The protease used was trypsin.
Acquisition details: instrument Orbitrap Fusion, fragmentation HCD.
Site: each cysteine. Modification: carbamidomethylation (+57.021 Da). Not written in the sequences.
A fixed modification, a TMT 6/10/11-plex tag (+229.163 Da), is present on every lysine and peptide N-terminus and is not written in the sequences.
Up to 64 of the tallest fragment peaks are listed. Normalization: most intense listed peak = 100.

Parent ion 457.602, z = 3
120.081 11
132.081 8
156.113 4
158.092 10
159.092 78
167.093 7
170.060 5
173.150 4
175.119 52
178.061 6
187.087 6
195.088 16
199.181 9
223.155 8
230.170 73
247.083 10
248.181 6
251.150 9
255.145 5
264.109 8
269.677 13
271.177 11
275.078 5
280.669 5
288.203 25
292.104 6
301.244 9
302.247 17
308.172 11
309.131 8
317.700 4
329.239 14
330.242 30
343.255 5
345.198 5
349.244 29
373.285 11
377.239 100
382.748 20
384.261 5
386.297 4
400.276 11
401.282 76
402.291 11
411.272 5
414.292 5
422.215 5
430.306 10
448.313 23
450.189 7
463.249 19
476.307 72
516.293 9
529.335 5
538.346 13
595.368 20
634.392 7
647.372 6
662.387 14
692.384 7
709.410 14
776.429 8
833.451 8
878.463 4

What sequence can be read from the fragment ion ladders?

A precursor at m/z 457.602 with charge 3+ means a neutral mass of 1369.784 Da.

With water plus a proton (19.018) as the starting point, the y ladder from the C-terminus reads:
y1 175.119: +156.101 = R
y2 288.203: +113.084 = L/I
y4 538.346: +250.143 = a gap that fits H + L/I (order open)
y5 595.368: +57.022 = G
y6 709.410: +114.042 = N
The gap from the last y ion to the whole peptide (MH+) is 661.38, which corresponds to a stretch that the mass alone does not identify

b series, N-terminal residue first, counted from a proton (1.007):
b1 377.239: +376.232 = F with the terminal +229.16
b2 476.307: +99.068 = V
b3 662.387: +186.080 = W
b4 776.429: +114.042 = N
b5 833.451: +57.022 = G

Partial sequence: FVWNG{250.143}LR. L is written for L/I.

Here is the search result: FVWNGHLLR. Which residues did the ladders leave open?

HL weighs 250.143, for the gap of 250.143.
The peptide's calculated mass is 1369.782 Da.

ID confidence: 0.99
Fragment annotation: 120.08 imm(F); 158.09 y1-17; 159.09 imm(W); 167.09 internal GH-28; 175.12 y1; 195.09 internal GH; 223.16 internal HL-28; 230.17 whole tag; 251.15 internal HL; 269.68 y4(2+); 271.18 y2-17; 288.20 y2; 308.17 internal GHL; 309.13 internal NGH; 349.24 a1; 377.24 b1; 384.26 y3-17; 422.22 internal NGHL; 448.31 a2; 476.31 b2; 538.35 y4; 595.37 y5; 634.39 a3; 662.39 b3; 692.38 y6-17; 709.41 y6; 776.43 b4; 833.45 b5; 878.46 y7-17